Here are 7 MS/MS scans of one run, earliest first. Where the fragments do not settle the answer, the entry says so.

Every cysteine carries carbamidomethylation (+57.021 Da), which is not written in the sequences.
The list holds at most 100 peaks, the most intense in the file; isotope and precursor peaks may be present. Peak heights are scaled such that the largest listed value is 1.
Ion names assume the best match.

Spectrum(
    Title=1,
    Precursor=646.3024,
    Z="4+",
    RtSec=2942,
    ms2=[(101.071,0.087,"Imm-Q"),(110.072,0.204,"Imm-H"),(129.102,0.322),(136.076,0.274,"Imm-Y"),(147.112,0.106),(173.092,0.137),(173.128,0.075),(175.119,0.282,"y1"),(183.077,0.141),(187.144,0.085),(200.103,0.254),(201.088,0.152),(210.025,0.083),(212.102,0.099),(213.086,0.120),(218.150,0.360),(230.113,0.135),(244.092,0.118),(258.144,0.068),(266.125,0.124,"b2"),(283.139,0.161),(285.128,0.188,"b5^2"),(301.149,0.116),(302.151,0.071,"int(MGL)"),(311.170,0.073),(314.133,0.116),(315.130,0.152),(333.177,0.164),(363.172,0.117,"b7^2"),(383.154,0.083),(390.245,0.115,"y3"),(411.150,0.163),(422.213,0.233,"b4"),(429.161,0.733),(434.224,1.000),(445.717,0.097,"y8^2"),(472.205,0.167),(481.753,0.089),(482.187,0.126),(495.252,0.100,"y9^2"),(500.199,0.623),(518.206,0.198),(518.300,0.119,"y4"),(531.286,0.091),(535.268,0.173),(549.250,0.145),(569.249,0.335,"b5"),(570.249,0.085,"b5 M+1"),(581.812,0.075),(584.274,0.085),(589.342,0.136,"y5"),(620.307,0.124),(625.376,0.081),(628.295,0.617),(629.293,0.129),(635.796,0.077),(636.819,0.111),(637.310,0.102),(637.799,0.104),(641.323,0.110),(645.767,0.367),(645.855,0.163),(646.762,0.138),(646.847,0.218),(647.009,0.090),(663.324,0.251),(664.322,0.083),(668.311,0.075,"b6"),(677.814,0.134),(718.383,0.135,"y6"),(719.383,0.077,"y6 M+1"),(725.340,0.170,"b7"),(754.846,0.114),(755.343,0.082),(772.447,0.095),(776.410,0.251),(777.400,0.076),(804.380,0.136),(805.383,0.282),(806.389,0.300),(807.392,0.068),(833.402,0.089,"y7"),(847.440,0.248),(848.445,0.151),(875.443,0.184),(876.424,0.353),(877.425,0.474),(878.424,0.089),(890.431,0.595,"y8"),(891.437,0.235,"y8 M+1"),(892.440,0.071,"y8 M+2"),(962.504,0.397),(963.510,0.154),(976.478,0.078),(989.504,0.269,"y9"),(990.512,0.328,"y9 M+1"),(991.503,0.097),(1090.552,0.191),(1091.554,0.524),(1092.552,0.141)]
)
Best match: HQGVM(ox)VGMGLKDCYVGDEAQSKR as its M+1 isotope 0.99

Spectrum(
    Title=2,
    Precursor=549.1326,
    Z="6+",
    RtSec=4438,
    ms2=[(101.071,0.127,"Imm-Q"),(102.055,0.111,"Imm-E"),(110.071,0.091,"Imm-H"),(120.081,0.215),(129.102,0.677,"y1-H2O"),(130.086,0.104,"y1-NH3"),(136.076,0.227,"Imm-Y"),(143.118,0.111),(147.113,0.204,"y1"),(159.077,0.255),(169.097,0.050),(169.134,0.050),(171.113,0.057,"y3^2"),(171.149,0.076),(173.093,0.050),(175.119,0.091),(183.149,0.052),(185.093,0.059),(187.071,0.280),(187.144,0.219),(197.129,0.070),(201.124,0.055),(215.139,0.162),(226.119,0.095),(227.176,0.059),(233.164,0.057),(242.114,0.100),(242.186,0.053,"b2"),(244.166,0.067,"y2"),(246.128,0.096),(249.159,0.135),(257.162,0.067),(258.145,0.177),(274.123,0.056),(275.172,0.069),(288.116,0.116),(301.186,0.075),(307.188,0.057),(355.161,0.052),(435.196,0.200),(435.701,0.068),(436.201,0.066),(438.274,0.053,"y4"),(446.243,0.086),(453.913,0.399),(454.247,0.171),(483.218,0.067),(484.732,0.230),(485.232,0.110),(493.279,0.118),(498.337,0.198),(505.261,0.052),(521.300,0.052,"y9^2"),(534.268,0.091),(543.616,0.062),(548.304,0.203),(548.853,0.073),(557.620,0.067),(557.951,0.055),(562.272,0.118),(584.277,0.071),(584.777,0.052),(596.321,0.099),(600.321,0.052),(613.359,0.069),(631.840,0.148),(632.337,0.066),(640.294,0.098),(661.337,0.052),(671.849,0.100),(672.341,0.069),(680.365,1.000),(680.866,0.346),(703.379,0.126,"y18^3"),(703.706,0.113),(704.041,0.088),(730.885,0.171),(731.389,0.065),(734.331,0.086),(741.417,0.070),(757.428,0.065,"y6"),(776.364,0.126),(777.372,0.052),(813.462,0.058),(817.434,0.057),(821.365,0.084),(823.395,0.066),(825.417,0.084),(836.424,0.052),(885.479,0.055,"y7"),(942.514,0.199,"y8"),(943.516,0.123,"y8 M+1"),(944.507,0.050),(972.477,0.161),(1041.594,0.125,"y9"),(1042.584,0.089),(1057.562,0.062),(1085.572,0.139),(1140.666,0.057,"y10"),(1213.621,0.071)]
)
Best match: IKPQEQLTLEPYERDHAVVVGQYRPPPK as its M+2 isotope 0.90

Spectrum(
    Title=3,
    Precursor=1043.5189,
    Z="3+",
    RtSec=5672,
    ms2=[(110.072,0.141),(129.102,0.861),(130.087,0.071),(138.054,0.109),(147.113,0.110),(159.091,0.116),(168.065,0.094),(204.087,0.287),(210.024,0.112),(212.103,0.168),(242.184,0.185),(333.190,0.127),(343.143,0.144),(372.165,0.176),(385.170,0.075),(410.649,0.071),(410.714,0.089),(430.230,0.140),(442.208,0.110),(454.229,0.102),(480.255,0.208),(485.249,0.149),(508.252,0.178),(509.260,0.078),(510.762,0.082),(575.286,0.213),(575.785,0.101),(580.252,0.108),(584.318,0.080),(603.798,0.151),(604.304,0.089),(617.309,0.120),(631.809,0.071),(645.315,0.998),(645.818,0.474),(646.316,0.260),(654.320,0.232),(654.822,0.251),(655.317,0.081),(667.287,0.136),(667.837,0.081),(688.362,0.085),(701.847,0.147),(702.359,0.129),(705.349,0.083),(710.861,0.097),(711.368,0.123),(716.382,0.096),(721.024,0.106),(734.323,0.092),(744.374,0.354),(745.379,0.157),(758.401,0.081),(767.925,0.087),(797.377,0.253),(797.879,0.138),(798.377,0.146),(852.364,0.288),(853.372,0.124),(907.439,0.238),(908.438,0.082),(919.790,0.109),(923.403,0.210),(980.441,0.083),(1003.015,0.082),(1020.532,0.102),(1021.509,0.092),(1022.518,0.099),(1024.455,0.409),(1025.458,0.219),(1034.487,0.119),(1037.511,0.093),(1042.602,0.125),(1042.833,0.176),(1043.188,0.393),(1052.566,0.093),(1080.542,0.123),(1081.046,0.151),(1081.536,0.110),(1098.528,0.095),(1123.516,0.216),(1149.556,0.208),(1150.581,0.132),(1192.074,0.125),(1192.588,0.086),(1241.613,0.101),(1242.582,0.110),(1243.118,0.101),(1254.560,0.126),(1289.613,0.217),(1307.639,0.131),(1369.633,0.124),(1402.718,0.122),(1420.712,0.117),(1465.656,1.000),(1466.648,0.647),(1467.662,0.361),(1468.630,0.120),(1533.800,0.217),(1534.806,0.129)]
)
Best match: no peptide assigned

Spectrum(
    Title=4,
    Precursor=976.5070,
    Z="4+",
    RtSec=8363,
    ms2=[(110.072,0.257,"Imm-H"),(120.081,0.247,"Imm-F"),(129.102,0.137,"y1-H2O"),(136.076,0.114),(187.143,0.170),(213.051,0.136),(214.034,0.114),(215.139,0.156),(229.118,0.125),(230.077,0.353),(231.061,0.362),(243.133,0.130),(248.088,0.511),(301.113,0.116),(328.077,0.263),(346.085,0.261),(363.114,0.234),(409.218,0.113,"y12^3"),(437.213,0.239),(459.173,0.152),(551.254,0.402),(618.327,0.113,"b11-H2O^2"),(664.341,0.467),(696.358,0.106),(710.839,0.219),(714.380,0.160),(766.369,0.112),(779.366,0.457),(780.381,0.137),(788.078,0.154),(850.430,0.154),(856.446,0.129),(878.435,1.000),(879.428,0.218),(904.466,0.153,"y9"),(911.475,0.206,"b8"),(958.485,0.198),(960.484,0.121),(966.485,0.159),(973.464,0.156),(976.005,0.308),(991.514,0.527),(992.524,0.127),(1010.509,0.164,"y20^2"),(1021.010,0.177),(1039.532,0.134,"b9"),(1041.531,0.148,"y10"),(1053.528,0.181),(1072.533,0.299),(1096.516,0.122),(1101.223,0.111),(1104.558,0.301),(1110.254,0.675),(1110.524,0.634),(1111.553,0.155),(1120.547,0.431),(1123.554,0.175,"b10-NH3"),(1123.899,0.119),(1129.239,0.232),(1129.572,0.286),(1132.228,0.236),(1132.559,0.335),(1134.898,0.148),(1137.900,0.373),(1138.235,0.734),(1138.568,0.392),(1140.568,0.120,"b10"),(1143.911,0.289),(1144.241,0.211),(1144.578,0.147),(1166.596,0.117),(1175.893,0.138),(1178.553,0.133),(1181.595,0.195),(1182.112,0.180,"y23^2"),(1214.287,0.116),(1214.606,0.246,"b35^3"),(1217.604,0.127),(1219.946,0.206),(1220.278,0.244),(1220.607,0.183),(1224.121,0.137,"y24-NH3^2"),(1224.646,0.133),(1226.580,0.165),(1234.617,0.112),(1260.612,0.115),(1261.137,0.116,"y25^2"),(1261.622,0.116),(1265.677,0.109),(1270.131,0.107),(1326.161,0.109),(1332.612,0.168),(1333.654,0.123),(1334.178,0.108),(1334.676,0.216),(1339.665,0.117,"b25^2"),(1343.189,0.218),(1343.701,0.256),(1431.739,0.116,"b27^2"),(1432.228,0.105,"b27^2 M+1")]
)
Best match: DAIRPNLMQTLEGTPVFVHAGPFAN(deam)IAHGNSSILADK 0.80

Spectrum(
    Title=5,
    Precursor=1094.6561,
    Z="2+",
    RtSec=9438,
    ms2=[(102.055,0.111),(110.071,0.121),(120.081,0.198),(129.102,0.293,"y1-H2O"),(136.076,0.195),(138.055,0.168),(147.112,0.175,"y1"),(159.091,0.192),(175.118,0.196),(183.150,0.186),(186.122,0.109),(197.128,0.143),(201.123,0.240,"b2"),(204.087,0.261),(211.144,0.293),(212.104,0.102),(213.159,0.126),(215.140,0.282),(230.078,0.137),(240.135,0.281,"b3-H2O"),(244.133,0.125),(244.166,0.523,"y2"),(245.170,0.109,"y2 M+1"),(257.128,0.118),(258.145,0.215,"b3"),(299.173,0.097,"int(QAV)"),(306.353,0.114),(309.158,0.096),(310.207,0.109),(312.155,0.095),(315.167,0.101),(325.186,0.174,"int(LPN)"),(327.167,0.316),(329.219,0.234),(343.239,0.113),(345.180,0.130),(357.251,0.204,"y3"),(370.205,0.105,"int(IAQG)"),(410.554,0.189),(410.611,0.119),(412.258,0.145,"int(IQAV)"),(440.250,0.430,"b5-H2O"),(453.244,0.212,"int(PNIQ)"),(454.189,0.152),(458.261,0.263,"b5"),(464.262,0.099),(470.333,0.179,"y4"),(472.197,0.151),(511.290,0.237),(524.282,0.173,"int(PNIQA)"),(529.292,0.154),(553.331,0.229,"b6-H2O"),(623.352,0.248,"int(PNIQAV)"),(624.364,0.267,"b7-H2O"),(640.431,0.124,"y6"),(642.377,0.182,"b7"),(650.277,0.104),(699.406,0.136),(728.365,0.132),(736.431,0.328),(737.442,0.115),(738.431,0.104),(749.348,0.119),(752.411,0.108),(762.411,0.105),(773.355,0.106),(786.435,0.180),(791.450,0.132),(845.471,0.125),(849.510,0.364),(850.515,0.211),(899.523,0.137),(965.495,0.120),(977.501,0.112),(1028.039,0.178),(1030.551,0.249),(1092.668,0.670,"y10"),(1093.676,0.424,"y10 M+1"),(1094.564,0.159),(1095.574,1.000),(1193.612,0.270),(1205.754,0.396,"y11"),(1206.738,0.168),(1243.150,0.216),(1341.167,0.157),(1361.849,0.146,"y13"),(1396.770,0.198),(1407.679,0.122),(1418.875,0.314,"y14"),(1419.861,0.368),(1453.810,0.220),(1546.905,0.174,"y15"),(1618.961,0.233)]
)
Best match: LSGVTIAQGGVLPNIQAVLLPK 0.99

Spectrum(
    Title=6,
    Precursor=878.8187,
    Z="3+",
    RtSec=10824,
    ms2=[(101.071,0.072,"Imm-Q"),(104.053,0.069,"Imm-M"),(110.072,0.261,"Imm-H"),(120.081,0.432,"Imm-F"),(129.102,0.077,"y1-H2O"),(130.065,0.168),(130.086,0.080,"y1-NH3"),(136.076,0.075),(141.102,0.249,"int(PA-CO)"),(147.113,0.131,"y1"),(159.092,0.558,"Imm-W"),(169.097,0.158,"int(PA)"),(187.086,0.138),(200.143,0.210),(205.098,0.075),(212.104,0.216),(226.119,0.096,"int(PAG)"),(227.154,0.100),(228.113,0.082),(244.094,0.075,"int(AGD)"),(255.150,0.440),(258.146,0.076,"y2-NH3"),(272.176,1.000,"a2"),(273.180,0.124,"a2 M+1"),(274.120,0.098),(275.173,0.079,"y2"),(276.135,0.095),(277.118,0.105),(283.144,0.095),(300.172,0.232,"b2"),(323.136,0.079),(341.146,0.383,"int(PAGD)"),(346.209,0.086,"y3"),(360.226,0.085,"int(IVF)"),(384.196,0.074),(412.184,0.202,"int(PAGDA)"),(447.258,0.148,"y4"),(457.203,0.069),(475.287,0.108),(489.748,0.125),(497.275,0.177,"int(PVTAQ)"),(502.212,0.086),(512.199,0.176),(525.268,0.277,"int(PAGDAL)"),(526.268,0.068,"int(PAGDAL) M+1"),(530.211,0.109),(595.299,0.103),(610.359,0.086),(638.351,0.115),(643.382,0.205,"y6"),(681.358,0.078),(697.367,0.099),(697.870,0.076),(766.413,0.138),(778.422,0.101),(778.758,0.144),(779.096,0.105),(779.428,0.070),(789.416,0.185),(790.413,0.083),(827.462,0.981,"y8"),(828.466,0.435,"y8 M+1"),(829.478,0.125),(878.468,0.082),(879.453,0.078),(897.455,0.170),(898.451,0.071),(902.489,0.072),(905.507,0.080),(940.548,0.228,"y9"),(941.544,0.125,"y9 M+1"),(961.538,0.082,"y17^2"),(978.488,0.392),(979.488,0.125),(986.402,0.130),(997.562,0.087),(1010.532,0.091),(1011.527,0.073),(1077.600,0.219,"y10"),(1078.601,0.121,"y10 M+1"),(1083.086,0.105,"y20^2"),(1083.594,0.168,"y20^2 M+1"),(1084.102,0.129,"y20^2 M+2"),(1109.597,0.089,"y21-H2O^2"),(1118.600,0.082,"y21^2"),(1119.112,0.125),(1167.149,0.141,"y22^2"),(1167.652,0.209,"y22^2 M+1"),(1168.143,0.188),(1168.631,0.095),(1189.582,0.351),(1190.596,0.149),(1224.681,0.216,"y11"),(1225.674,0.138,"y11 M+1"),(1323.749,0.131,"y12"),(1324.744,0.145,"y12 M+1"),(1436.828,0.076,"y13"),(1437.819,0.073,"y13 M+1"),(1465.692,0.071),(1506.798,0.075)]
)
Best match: WLPAGDALLQMIVFHLPSPVTAQK as its M+2 isotope 0.98

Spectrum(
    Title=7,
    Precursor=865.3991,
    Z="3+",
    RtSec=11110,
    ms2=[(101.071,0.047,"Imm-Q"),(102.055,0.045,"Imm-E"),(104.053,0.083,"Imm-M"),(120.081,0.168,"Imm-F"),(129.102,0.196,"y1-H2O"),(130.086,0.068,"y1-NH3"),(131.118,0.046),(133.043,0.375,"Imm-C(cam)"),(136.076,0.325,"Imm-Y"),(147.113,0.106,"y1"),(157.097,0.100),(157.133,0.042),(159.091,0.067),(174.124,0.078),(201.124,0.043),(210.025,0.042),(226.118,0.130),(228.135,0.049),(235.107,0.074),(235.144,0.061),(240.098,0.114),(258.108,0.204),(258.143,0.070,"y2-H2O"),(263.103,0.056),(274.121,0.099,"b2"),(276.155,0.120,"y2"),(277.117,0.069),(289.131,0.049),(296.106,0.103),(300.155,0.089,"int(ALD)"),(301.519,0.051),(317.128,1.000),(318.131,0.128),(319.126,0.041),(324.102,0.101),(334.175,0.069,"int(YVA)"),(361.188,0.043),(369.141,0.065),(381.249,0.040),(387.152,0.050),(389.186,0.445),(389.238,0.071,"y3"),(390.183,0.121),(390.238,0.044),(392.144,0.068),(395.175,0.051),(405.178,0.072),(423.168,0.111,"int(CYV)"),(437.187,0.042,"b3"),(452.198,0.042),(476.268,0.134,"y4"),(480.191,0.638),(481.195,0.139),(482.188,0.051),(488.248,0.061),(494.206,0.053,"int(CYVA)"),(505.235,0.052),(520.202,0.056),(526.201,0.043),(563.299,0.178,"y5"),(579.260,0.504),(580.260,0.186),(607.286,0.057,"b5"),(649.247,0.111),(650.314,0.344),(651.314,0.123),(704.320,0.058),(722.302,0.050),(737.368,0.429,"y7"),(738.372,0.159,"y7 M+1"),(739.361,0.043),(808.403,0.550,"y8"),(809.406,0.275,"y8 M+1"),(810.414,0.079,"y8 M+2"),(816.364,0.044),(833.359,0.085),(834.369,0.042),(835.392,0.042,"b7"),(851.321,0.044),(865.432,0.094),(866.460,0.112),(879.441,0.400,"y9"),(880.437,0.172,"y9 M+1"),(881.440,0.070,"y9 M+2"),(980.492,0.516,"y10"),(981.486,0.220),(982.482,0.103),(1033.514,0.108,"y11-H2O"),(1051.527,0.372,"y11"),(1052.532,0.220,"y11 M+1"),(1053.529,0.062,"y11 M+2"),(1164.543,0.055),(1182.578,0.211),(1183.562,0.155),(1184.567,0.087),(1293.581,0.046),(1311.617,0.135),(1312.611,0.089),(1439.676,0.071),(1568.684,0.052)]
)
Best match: LCYVALDFE(me)QE(me)M(ox)ATAASSSSLEK 0.60; else LCYVALD(me)FE(me)QEM(ox)ATAASSSSLEK 0.15; else LCYVALD(me)FEQE(me)M(ox)ATAASSSSLEK 0.15
These differ only in where the modification sits.

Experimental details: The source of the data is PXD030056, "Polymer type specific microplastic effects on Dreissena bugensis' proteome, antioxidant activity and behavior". The sample under study is from Dreissena rostriformis bugensis. Sample conditions: material: digestive gland. Digestion of the proteins employed trypsin. These spectra were measured on Q Exactive HF-X.